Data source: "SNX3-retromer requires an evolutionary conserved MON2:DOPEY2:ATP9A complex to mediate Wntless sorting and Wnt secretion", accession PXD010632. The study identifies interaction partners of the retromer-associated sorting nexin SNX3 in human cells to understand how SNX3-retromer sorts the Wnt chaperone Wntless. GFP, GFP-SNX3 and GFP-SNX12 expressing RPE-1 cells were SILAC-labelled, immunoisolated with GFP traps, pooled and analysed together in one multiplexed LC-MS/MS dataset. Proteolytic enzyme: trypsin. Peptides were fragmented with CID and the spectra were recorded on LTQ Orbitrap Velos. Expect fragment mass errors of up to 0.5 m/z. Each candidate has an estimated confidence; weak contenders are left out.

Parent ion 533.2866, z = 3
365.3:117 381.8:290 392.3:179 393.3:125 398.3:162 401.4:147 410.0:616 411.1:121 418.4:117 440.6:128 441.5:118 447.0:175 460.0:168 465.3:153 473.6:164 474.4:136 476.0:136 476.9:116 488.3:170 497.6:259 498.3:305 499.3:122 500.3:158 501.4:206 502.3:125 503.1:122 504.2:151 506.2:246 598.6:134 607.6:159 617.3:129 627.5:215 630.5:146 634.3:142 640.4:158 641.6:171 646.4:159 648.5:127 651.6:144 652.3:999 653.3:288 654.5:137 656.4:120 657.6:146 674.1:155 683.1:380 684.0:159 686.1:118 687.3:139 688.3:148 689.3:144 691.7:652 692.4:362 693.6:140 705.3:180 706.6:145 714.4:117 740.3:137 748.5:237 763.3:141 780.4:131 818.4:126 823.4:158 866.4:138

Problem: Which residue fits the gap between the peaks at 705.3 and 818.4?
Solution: Subtraction gives 113.1, which matches the residue mass of leucine or isoleucine (L/I) (113.1).

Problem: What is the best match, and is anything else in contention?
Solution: TNEK(+4)VELQELNDR(+6), probability 99%

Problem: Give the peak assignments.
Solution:
m/z 410.0: y3 or b7 2+
m/z 627.5: y10 2+
m/z 652.3: y5
m/z 653.3: y5 13C
m/z 691.7: y11 2+
m/z 705.3: b6
m/z 780.4: y6
m/z 818.4: b7

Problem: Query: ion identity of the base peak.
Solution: m/z 652.3 is assigned as y5, that is, the last 5 residues (ELNDR), charge 1+.

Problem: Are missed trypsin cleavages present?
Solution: Count: 0.

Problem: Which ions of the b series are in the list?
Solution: b6 and b7.